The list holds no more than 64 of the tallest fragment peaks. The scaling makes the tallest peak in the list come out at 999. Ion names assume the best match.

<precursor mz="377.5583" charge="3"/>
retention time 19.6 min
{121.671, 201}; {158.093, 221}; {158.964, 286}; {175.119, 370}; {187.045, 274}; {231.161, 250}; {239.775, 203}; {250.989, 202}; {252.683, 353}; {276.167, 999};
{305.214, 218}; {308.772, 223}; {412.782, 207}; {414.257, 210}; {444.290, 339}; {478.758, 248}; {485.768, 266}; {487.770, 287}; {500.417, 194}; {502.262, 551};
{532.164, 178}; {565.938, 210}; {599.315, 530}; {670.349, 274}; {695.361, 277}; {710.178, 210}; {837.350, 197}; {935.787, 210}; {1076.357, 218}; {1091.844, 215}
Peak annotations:
175.119,y1
276.167,y2
502.262,y4
599.315,y5
670.349,y6
231.161,b1^2+
158.093,y1-NH3
305.214,cleaved tag
Peptide call: [TMTpro]-RAPPETR, firm
Mods: a TMTpro tag on the N-terminus
Elemental formula: C42[13C]7H84N14[15N]2O14
Theoretical neutral mass: 1129.6528 Da
Precursor mass error: +0.2 ppm
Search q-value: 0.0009
Order taken from the database: P4-E5

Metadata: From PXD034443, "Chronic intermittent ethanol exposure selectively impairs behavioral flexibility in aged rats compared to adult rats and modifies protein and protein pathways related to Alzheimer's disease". Biological source: Rattus norvegicus. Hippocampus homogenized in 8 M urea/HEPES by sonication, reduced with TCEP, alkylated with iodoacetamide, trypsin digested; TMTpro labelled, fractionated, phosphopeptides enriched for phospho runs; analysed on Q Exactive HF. Conditions of this sample: material: hippocampus; time: aged (70 weeks old at start); tmt mix: ethanol gavage and water gavage rats; fraction: 16. The proteins underwent trypsin digestion. Recorded on Q Exactive HF.